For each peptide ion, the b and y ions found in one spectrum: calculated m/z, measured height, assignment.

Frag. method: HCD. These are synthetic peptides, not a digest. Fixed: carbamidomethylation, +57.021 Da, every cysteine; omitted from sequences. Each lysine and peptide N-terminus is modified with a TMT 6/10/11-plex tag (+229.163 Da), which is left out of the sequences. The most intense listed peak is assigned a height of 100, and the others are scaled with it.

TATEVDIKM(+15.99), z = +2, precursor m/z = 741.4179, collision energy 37
166.053 (1) <y1> / 331.218 (20) <b1> / 402.255 (19) <b2> / 503.303 (14) <b3> / 523.311 (4) <y2> /
632.345 (41) <b4> / 636.395 (9) <y3> / 658.895 (32) <b8(2+)> / 731.414 (21) <b5> / 751.422 (3) <y4> /
846.441 (100) <b6> / 850.491 (3) <y5> / 959.525 (26) <b7> / 1080.581 (2) <y7> / 1151.618 (2) <y8>

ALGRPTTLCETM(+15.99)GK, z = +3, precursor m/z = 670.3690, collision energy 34
290.670 (5) <y3(2+)> / 301.207 (41) <b1> / 314.211 (48) <b4(2+)> / 341.194 (10) <y4(2+)> / 376.276 (25) <y1> /
413.261 (5) <b6(2+)> / 414.291 (23) <b2> / 433.297 (98) <y2> / 463.785 (13) <b7(2+)> / 471.313 (13) <b3> /
485.730 (3) <y6(2+)> / 520.327 (23) <b8(2+)> / 580.333 (18) <y3> / 600.342 (49) <b9(2+)> / 627.414 (15) <b4> /
664.863 (100) <b10(2+)> / 681.380 (36) <y4> / 715.387 (44) <b11(2+)> / 788.905 (7) <b12(2+)> / 798.408 (5) <y12(2+)> /
810.423 (8) <y5> / 854.950 (8) <y13(2+)> / 970.453 (8) <y6> / 1184.585 (3) <y8> / 1429.767 (5) <b11>

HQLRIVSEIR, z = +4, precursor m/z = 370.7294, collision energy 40
175.119 (95) <y1> / 184.118 (36) <b1(2+)> / 248.147 (18) <b2(2+)> / 255.496 (24) <b4(3+)> / 288.203 (100) <y2> /
293.190 (2) <b5(3+)> / 304.690 (6) <b3(2+)> / 367.229 (56) <b1> / 382.740 (78) <b4(2+)> / 417.246 (15) <y3> /
436.769 (2) <y7(2+)> / 439.282 (6) <b5(2+)> / 488.816 (2) <b6(2+)> / 493.311 (8) <y8(2+)> / 495.288 (23) <b2> /
504.278 (34) <y4> / 557.341 (5) <y9(2+)> / 603.346 (16) <y5> / 608.372 (15) <b3> / 716.430 (7) <y6>

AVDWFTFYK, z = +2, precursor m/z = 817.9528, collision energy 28
301.207 (21) <b1> / 376.276 (21) <y1> / 400.276 (20) <b2> / 515.303 (100) <b3> / 539.339 (17) <y2> /
686.407 (11) <y3> / 701.382 (17) <b4> / 787.455 (22) <y4> / 848.450 (17) <b5> / 934.524 (14) <y5> /
949.498 (7) <b6> / 1096.567 (5) <b7> / 1120.603 (37) <y6> / 1235.630 (10) <y7> / 1259.630 (4) <b8> /
1334.698 (5) <y8>